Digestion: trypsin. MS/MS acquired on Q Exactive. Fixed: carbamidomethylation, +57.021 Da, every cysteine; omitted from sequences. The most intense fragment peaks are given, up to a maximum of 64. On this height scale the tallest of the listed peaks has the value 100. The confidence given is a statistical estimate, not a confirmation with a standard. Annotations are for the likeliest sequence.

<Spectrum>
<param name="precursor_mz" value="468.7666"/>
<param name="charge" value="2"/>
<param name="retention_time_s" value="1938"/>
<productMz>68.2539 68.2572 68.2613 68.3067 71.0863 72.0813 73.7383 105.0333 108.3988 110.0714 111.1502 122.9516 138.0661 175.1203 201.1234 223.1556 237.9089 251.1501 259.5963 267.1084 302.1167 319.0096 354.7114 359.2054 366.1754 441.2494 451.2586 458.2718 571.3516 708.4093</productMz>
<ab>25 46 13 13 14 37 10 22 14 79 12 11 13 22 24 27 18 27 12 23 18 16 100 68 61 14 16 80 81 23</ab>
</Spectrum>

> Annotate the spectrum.
| m/z | ion |
|---|---|
| 72.08 | imm. V |
| 110.07 | imm. H |
| 175.12 | y1 |
| 201.12 | a2 |
| 223.16 | internal HI-CO |
| 251.15 | internal HI |
| 267.11 | internal EH |
| 354.71 | y6++ |
| 359.21 | y3 |
| 366.18 | b3 |
| 441.25 | y4-NH3 |
| 458.27 | y4 |
| 571.35 | y5 |
| 708.41 | y6 |

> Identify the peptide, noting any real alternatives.
VEHIVPSR (secure)

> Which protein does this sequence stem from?
Ribosomal protein L21 (CHLRE_06g278135v5, A0A2K3DNY1), residues 93 to 100.

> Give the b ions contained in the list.
b3.